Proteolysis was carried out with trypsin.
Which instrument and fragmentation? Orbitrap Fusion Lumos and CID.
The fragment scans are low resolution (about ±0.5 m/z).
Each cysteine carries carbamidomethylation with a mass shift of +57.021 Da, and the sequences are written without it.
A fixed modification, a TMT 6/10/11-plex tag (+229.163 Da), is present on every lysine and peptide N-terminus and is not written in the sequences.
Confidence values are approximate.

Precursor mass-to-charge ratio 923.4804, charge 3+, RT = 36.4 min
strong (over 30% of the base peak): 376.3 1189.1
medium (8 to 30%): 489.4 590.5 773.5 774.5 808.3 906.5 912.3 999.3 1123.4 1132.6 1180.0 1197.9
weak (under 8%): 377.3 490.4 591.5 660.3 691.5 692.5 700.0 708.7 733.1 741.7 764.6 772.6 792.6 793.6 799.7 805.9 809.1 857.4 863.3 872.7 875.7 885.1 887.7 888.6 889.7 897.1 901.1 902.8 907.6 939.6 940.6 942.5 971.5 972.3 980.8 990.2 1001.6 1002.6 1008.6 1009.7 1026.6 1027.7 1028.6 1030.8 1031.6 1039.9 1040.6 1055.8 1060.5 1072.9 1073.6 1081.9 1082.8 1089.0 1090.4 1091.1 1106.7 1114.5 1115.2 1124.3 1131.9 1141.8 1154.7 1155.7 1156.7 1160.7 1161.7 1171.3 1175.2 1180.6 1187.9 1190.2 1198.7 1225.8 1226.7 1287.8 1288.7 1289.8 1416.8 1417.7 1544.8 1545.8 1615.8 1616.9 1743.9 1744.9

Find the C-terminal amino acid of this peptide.
The residue is lysine (K).

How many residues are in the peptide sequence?
The peptide is 21 residues long.

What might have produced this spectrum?
NTNTINNGTQQQAQSM[Oxidation]TTTIK
Confidence in the match: very high, 99%
Other contenders: none found

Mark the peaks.
376.3 = y1, 489.4 = y2, 590.5 = y3, 691.5 = y4, 792.6 = y5, 939.6 = y6, 1026.6 = y7, 1154.7 = y8, 1225.8 = y9, 741.7 = y11^2, 660.3 = b4, 773.5 = b5, 887.7 = b6, 1001.6 = b7, 1287.8 = b10, 772.6 = b12^2, 808.3 = b13^2, 1008.6 = y7-H2O, 1040.6 = b8-H2O, 906.5 = b15-H2O^2, 377.3 = y1 isotope, 490.4 = y2 isotope, 591.5 = y3 isotope, 692.5 = y4 isotope, 774.5 = b5 isotope, 793.6 = y5 isotope, 888.6 = b6 isotope, 940.6 = y6 isotope, 1009.7 = y7-H2O isotope, 1027.7 = y7 isotope

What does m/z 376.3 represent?
The peak at m/z 376.3 comes from y1, that is, the last residue (K), charge 1+.

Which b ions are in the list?
b4, b5, b6, b7, b10, b12 and b13.